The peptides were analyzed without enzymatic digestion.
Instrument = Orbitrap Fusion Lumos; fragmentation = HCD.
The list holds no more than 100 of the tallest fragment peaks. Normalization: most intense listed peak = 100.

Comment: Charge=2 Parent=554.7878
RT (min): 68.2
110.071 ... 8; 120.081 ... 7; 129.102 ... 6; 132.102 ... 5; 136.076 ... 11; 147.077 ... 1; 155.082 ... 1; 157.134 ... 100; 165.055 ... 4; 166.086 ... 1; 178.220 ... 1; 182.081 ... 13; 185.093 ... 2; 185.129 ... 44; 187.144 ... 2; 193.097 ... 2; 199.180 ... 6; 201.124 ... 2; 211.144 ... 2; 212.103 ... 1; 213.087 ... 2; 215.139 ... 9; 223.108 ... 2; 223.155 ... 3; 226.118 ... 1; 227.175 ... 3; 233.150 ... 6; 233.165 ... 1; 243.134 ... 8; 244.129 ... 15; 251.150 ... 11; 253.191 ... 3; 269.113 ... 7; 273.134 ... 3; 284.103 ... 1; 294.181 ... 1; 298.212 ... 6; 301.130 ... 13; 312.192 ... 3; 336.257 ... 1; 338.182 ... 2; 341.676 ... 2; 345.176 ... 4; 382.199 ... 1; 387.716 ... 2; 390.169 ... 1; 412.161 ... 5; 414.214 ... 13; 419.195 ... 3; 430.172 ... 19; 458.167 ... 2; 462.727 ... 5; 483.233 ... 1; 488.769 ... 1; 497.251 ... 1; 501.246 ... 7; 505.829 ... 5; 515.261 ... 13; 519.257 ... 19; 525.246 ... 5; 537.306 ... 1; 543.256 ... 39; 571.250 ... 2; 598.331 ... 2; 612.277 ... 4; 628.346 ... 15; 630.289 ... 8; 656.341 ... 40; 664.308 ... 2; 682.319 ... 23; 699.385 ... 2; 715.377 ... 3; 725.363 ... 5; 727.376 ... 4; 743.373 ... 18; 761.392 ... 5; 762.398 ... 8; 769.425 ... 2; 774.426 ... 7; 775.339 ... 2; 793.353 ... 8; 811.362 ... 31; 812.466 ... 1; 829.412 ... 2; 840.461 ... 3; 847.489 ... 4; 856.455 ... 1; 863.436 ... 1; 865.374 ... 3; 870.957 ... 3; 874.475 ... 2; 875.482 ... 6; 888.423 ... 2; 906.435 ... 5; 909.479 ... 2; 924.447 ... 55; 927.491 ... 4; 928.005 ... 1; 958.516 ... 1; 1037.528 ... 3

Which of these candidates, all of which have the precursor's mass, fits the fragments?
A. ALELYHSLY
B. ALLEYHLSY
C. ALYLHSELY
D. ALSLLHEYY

Which one? B, ALLEYHLSY.

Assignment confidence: almost certain
Peaks accounted for:
m/z 182.08: y1
m/z 269.11: y2
m/z 382.20: y3
m/z 519.26: y4
m/z 682.32: y5
m/z 811.36: y6
m/z 924.45: y7
m/z 462.73: y7++
m/z 1037.53: y8
m/z 185.13: b2
m/z 298.21: b3
m/z 727.38: b6
m/z 840.46: b7
m/z 927.49: b8
m/z 501.25: y4-H2O
m/z 664.31: y5-H2O
m/z 793.35: y6-H2O
m/z 906.44: y7-H2O
m/z 909.48: b8-H2O
m/z 157.13: a2
m/z 699.39: a6
m/z 812.47: a7
m/z 199.18: internal-LL-CO
m/z 201.12: internal-LS
m/z 215.14: internal-LE-CO
m/z 223.16: internal-HL-CO
m/z 227.18: internal-LL
m/z 243.13: internal-LE
m/z 251.15: internal-HL
m/z 273.13: internal-YH-CO
m/z 301.13: internal-YH
m/z 338.18: internal-HLS
m/z 412.16: internal-EYH-H2O
m/z 414.21: internal-YHL
m/z 430.17: internal-EYH
m/z 543.26: internal-LEYH
m/z 110.07: immonium H
m/z 136.08: immonium Y